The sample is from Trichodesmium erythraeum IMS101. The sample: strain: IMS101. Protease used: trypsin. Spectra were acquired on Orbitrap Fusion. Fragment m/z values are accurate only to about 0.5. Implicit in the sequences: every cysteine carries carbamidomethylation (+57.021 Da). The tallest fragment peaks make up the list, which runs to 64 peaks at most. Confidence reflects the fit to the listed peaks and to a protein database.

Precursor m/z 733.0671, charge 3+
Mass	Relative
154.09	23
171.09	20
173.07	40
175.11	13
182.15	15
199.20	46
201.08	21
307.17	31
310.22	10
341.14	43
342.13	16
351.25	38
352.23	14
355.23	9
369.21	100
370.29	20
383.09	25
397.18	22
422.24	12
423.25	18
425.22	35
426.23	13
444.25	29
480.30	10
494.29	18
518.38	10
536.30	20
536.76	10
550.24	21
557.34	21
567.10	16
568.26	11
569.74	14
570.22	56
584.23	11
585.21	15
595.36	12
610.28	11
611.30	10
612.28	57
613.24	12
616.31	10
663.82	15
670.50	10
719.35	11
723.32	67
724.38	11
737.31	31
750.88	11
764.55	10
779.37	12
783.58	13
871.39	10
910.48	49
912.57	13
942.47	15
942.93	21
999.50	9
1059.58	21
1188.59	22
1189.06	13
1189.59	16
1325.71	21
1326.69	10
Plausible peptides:
* SLINSDLEHEFELLIGVIR 99%
Modifications: none
Elemental formula: C99H161N25O31
Mass error: +0.2 ppm
Matched intensity: 38%
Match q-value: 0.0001
Precursor neutral mass: 2196.179 Da
Stretches of unproven order: S1-L2, N4-E8, G16-I18
Annotated peaks:
m/z 173.07: a2
m/z 175.11: y1
m/z 201.08: b2
m/z 369.21: y3-18
m/z 370.29: y3-18 M+1
m/z 444.25: y4
m/z 557.34: y5
m/z 570.22: b10^2
m/z 612.28: b6-18
m/z 663.82: y11^2
m/z 670.50: y6
m/z 764.55: b13^2
m/z 783.58: y7
m/z 912.57: y8
m/z 942.93: y16^2
m/z 999.50: y17^2
m/z 1059.58: y9
m/z 1188.59: y10
m/z 1325.71: y11
m/z 1326.69: y11 M+1